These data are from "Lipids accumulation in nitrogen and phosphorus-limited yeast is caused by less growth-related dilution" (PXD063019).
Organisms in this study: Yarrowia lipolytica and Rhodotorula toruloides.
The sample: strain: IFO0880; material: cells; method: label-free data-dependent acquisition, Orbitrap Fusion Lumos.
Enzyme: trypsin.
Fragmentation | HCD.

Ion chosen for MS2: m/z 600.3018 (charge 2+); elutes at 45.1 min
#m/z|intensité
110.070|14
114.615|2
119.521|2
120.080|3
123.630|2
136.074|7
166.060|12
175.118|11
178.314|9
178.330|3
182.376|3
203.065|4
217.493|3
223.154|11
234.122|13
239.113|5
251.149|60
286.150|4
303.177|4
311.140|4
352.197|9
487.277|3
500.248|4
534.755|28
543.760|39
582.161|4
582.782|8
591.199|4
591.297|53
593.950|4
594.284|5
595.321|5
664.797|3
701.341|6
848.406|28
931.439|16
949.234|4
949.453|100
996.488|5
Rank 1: LHTFC[+125.0477]VAQR, 0.99
Modified residues: N-ethylmaleimide on C5
Theoretical neutral mass: 1198.5917 Da
Precursor error: -2.2 ppm
Matched intensity: 78%
Precursor neutral mass: 1198.589 Da
Residues whose order the peaks leave open: C5-A7
Ion assignments: y1 175.118, y2 303.177, y5 701.341, y6 848.406, y7 949.453, y8++ 543.760, b2 251.149, b3 352.197, y2-NH3 286.150, y7-H2O 931.439, y8-H2O++ 534.755, a2 223.154, p-H2O++ 591.297, int HT 239.113, imm H 110.070, imm F 120.080